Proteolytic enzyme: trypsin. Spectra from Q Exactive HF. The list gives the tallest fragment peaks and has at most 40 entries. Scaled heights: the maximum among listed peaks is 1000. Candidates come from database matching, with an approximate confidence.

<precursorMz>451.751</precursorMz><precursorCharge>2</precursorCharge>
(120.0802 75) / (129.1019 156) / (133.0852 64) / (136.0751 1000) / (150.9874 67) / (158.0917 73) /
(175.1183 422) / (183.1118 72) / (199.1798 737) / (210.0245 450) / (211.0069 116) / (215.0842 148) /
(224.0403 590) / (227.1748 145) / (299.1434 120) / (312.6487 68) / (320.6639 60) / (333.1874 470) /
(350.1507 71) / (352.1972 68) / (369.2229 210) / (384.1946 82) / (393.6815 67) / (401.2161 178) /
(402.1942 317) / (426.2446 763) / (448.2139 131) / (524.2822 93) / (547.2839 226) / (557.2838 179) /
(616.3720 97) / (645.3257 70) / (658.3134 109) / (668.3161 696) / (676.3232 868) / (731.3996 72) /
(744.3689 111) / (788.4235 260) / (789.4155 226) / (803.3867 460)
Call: LIEVDGTR
ID confidence: 99%
Formula: C38H67N11O14
Backbone bonds with an ion: 6 of 7
Order not fixed by the main ion series: G6-T7
Matched peaks:
(120.0802 75) <unknown> / (129.1019 156) <unknown> / (133.0852 64) <unknown> / (136.0751 1000) <unknown> / (150.9874 67) <unknown> / (158.0917 73) <y1-NH3> /
(175.1183 422) <y1> / (183.1118 72) <unknown> / (199.1798 737) <a2> / (210.0245 450) <unknown> / (211.0069 116) <unknown> / (215.0842 148) <unknown> /
(224.0403 590) <unknown> / (227.1748 145) <b2> / (299.1434 120) <unknown> / (312.6487 68) <unknown> / (320.6639 60) <unknown> / (333.1874 470) <y3> /
(350.1507 71) <unknown> / (352.1972 68) <unknown> / (369.2229 210) <unknown> / (384.1946 82) <unknown> / (393.6815 67) <unknown> / (401.2161 178) <unknown> /
(402.1942 317) <unknown> / (426.2446 763) <unknown> / (448.2139 131) <y4> / (524.2822 93) <unknown> / (547.2839 226) <y5> / (557.2838 179) <unknown> /
(616.3720 97) <unknown> / (645.3257 70) <unknown> / (658.3134 109) <y6-H2O> / (668.3161 696) <unknown> / (676.3232 868) <y6> / (731.3996 72) <unknown> /
(744.3689 111) <unknown> / (788.4235 260) <unknown> / (789.4155 226) <y7> / (803.3867 460) <unknown>